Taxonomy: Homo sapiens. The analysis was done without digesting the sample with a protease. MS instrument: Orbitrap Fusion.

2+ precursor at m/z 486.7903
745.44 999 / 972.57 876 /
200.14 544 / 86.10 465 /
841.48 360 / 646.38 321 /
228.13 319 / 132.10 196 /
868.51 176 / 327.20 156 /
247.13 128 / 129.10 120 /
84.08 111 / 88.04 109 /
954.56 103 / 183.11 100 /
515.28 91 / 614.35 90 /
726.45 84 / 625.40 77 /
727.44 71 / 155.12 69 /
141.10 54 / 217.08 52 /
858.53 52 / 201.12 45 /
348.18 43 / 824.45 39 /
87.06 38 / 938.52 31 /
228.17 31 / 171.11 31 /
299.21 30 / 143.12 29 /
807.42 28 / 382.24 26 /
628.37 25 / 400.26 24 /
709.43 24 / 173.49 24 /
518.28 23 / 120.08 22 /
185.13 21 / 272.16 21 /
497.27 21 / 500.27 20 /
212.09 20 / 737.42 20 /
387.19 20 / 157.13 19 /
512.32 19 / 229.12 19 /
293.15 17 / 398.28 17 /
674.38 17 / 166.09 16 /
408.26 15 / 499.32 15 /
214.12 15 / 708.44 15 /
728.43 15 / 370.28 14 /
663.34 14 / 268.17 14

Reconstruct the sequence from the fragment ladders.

The precursor appears at m/z 486.7903 with charge 2+; its neutral mass is 971.566 Da.

y fragments, read from the C-terminus, starting with one water and one proton (19.018):
y1 132.10: +113.08 = L/I
y2 247.13: +115.03 = D
y3 348.18: +101.05 = T
y5 518.28: +170.10 = a gap that may be A + V, or G + L/I (this step gives no order)
y6 646.38: +128.10 = K
y7 745.44: +99.06 = V
y8 858.53: +113.09 = L/I
Mass difference, last y ion to MH+: 114.04 = N

Series: b; read from: N-terminus; start: a proton (1.007):
b2 228.13: +227.12 = a gap that may be A + R, or L/I + N, or Q + V (this step gives no order)
b3 327.20: +99.07 = V
b5 512.32: +185.12 = a gap that may be G + K (this step gives no order)
b6 625.40: +113.08 = L/I
b7 726.45: +101.05 = T
b8 841.48: +115.03 = D
Whole peptide (MH+, less water) minus the last b ion: 113.08 = L/I

From b 512.32, y 518.28 and the neutral mass: 57.02 = G

NLVKGLTDL, calculated mass 971.565 Da, is the peptide that was matched. The steps do not tell L from I, so the letters chosen there are not shown by the ladders.

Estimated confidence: 99%
Fragment matches: 84.08: K-NH3 immonium | 86.10: L/I immonium | 87.06: a1 | 88.04: D immonium | 132.10: y1 | 143.12: internal-GL-CO | 171.11: internal-GL | 200.14: a2 | 217.08: internal-TD | 228.13: b2 | 228.17: internal-VK | 229.12: y2-H2O | 247.13: y2 | 272.16: internal-GLT | 299.21: a3 | 327.20: b3 | 348.18: y3 | 387.19: internal-GLTD | 398.28: internal-LVKG | 400.26: internal-KGLT | 500.27: y5-H2O | 512.32: b5 | 518.28: y5 | 625.40: b6 | 628.37: y6-H2O | 646.38: y6 | 708.44: b7-H2O | 709.43: b7-NH3 | 726.45: b7 | 727.44: y7-H2O | 745.44: y7 | 824.45: b8-NH3 | 841.48: b8 | 858.53: y8 | 972.57: prec